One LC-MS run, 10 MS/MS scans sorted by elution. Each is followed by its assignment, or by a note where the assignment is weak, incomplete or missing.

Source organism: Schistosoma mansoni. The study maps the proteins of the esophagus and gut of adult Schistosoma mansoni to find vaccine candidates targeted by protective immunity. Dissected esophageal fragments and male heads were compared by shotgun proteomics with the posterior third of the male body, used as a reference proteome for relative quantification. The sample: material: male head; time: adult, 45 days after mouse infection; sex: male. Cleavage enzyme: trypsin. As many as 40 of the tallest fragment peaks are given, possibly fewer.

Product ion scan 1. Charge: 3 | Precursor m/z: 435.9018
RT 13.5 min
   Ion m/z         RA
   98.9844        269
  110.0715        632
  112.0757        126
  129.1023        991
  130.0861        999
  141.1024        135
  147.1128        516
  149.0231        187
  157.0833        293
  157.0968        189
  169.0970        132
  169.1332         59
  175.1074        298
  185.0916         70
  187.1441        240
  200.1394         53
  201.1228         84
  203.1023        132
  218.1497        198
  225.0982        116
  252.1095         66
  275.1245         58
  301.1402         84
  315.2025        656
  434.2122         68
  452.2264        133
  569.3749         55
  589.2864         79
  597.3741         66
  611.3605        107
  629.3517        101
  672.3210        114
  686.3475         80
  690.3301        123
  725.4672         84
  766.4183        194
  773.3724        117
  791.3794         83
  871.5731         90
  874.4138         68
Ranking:
  TTLSHHNTVPAK - 0.99
Monoisotopic mass: 1304.6837 Da
Precursor error: -0.1 ppm
Backbone bonds with an ion: 6 of 11
Marked peaks:
110.0715 → imm. H
129.1023 → y1-H2O
130.0861 → y1-NH3
141.1024 → int PA-CO
147.1128 → y1
169.0970 → int PA
175.1074 → a2
185.0916 → b2-H2O
200.1394 → y2-H2O
201.1228 → y2-NH3
203.1023 → b2
218.1497 → y2
225.0982 → int SH
252.1095 → int HN
275.1245 → int HH
315.2025 → y3
452.2264 → int HNTV
766.4183 → y7
773.3724 → b7-H2O
791.3794 → b7
874.4138 → b8-H2O

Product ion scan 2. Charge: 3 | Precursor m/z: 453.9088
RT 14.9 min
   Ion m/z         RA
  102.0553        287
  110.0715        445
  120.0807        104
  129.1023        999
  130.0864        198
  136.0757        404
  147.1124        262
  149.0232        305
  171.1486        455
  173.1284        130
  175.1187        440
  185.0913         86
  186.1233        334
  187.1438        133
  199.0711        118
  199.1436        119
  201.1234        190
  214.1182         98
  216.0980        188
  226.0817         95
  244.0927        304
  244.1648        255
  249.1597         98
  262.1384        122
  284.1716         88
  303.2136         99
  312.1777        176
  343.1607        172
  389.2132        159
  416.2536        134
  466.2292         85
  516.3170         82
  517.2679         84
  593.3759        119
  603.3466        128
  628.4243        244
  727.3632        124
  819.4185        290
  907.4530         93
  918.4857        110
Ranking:
  VVNEVSESSGKPK - 0.99
Monoisotopic mass: 1358.7042 Da
Precursor error: +0.3 ppm
Backbone bonds with an ion: 7 of 12
Marked peaks:
102.0553 → imm. E
129.1023 → y1-H2O
130.0864 → y1-NH3
147.1124 → y1
171.1486 → a2
199.1436 → b2
244.1648 → y2
343.1607 → int VNE
516.3170 → y5
603.3466 → y6
819.4185 → y8
918.4857 → y9

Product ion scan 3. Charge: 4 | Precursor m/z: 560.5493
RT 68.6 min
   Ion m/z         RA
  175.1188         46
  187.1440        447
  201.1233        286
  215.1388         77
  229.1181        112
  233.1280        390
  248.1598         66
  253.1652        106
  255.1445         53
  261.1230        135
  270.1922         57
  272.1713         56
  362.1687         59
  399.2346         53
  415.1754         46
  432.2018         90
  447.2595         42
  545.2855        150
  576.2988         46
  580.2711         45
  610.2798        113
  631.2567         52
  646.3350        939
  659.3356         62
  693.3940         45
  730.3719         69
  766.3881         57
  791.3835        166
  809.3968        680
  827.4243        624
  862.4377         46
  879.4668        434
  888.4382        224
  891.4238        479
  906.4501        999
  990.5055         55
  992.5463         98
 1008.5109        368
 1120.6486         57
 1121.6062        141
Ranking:
  VELRPPTQADLKPAM[+15.9949]EQATK - 0.90
Monoisotopic mass: 2238.1678 Da
Precursor error: +0.1 ppm
Backbone bonds with an ion: 7 of 19
Marked peaks:
201.1233 → a2
229.1181 → b2
248.1598 → y2
362.1687 → y6++
447.2595 → y4
545.2855 → b10-H2O++
576.2988 → y5
659.3356 → y6-CH4SO
730.3719 → y7-CH4SO
827.4243 → y8-CH4SO
862.4377 → y16-H2O++
891.4238 → y8
992.5463 → b9

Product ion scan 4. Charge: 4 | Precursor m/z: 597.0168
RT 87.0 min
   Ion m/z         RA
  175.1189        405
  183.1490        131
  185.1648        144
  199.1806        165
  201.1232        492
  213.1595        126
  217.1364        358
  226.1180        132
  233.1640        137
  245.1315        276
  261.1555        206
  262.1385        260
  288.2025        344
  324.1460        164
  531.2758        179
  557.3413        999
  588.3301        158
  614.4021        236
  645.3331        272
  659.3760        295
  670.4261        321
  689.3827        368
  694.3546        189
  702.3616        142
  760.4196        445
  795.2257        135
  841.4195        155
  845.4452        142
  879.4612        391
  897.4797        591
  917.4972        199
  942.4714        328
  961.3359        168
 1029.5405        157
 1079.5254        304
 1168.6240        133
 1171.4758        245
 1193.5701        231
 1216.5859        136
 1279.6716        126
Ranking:
  NADMHEDM[+15.9949]QETAVHTAAAALDK - 0.50
  NADM[+15.9949]HEDMQETAVHTAAAALDK - 0.40
Same sequence; the site is what is uncertain.
Marked peaks (best match):
262.1385 → y2
588.3301 → y6
659.3760 → y7
760.4196 → y8
879.4612 → y9-H2O
897.4797 → y9
1168.6240 → y12
1279.6716 → y13-H2O

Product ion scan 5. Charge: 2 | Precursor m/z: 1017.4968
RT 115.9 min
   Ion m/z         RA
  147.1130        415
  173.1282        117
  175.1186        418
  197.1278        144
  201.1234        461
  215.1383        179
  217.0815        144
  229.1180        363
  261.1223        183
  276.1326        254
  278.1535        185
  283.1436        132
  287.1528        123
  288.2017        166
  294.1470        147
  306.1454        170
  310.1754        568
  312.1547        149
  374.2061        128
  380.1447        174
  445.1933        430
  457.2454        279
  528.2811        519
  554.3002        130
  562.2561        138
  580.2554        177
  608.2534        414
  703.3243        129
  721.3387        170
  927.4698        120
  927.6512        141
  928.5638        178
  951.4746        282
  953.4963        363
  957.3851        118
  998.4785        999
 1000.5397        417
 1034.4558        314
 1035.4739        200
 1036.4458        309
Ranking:
  SAFQQNKDDPYLVAFYK - 0.90
Monoisotopic mass: 2032.9894 Da
Precursor error: -5.1 ppm
Backbone bonds with an ion: 7 of 16
Marked peaks:
147.1130 → y1
278.1535 → a3
306.1454 → b3
310.1754 → y2
374.2061 → int PYL
457.2454 → y3
528.2811 → y4
562.2561 → b5
1000.5397 → y8
1034.4558 → b9

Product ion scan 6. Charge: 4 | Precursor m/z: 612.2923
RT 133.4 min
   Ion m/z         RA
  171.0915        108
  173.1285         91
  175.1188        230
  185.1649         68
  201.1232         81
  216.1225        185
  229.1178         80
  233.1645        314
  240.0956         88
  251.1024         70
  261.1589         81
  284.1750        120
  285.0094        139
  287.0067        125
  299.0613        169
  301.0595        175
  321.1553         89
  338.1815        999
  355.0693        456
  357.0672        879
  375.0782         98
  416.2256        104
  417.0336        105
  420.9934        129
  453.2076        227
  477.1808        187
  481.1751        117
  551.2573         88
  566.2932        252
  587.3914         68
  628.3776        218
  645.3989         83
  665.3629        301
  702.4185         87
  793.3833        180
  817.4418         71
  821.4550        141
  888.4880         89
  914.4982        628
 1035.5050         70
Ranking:
  LFNDYNHKDWYEGVVIDYR - 0.90
Monoisotopic mass: 2445.1390 Da
Precursor error: +0.5 ppm
Backbone bonds with an ion: 7 of 18
Marked peaks:
175.1188 → y1
233.1645 → a2
261.1589 → b2
321.1553 → y2-NH3
338.1815 → y2
453.2076 → y3
566.2932 → y4
665.3629 → y5
821.4550 → y7

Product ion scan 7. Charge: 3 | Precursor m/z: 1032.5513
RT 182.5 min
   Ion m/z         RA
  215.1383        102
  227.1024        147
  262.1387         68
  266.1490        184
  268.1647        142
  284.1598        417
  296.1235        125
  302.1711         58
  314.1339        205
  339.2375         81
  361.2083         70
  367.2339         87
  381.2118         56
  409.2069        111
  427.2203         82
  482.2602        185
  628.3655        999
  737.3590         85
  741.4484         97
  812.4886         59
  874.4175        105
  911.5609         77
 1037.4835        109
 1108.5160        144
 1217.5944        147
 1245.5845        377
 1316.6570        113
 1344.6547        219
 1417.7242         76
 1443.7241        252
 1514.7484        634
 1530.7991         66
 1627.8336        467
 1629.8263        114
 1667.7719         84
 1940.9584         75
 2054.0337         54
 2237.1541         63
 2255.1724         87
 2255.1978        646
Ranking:
  ITSLPESLPPINWEHYAHVVAIPGLVDK - 0.90
Monoisotopic mass: 3094.6492 Da
Precursor error: -5.5 ppm
Backbone bonds with an ion: 9 of 27
Marked peaks:
215.1383 → b2
262.1387 → y2
268.1647 → int IPG
284.1598 → b3-H2O
296.1235 → int PES-H2O
302.1711 → b3
314.1339 → int PES
361.2083 → y3
367.2339 → int PGLV
427.2203 → int SLPE
482.2602 → int PGLVD
628.3655 → y6
737.3590 → int PPINWE
741.4484 → y7
812.4886 → y8
911.5609 → y9
2255.1978 → y20

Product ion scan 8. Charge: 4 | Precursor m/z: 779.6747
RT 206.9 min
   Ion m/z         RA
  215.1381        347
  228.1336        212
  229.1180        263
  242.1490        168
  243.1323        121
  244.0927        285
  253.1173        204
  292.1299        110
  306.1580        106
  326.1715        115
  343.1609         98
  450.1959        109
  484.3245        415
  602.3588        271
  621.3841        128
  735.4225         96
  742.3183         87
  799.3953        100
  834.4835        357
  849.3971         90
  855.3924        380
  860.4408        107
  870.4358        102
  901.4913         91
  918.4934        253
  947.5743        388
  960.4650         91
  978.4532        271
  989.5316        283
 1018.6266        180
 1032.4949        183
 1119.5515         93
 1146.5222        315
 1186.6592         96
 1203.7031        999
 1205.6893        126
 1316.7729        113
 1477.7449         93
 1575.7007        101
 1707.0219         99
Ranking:
  LAGC[+57.0215]PENLYQVVLGGVEIGQALVNHPLVR - 0.90
Monoisotopic mass: 3114.6648 Da
Precursor error: +1.6 ppm
Backbone bonds with an ion: 12 of 28
Marked peaks:
215.1381 → int EI-CO
228.1336 → int NL
229.1180 → int VE
242.1490 → b3
243.1323 → int EI
244.0927 → int EN
292.1299 → int YQ
343.1609 → int GGVE
484.3245 → y4
602.3588 → y11++
621.3841 → y5
735.4225 → y6
742.3183 → b7
834.4835 → y7
855.3924 → b8
947.5743 → y8
1018.6266 → y9
1146.5222 → b10
1186.6592 → y11-NH3
1203.7031 → y11
1316.7729 → y12

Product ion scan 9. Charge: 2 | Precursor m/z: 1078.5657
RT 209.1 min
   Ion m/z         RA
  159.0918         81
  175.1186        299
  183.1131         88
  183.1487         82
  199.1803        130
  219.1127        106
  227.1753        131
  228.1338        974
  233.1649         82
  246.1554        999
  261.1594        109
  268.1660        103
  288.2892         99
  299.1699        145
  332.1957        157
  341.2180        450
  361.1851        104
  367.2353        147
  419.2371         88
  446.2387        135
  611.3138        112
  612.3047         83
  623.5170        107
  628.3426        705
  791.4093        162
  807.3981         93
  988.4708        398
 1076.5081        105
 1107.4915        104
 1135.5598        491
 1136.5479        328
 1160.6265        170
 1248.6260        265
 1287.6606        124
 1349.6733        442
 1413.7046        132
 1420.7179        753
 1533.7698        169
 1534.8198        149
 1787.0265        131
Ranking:
  LNLAFLATLFNM[+15.9949]YPGLDAR - 0.90
Monoisotopic mass: 2155.1136 Da
Precursor error: +1.5 ppm
Backbone bonds with an ion: 8 of 18
Marked peaks:
175.1186 → y1
219.1127 → int AF
228.1338 → b2
233.1649 → int FL-CO
246.1554 → y2
261.1594 → int FL
268.1660 → int PGL
299.1699 → int NLA
332.1957 → int LAF
341.2180 → b3
361.1851 → y3
446.2387 → int NLAF
611.3138 → y6-NH3
628.3426 → y6
791.4093 → y7
1135.5598 → y10-CH4SO
1413.7046 → y12
1420.7179 → y13-CH4SO

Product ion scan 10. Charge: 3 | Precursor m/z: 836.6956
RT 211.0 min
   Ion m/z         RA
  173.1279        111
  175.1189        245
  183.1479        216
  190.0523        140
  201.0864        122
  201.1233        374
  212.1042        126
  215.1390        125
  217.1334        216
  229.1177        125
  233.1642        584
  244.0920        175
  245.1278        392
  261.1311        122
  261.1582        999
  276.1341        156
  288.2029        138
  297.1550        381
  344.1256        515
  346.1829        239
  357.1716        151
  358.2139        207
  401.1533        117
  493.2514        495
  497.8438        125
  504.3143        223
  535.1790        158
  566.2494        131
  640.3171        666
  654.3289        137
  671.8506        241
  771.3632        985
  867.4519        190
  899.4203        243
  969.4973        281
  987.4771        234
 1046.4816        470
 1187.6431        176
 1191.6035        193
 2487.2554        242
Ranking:
  EGGVESGGMADPM[+15.9949]DIFQMFFGGGR - 0.55
  EGGVESGGM[+15.9949]ADPMDIFQMFFGGGR - 0.35
Same sequence; the site is what is uncertain.
Marked peaks (best match):
175.1189 → y1
244.0920 → b3
346.1829 → y4
493.2514 → y5
640.3171 → y6
771.3632 → y7
899.4203 → y8
1046.4816 → y9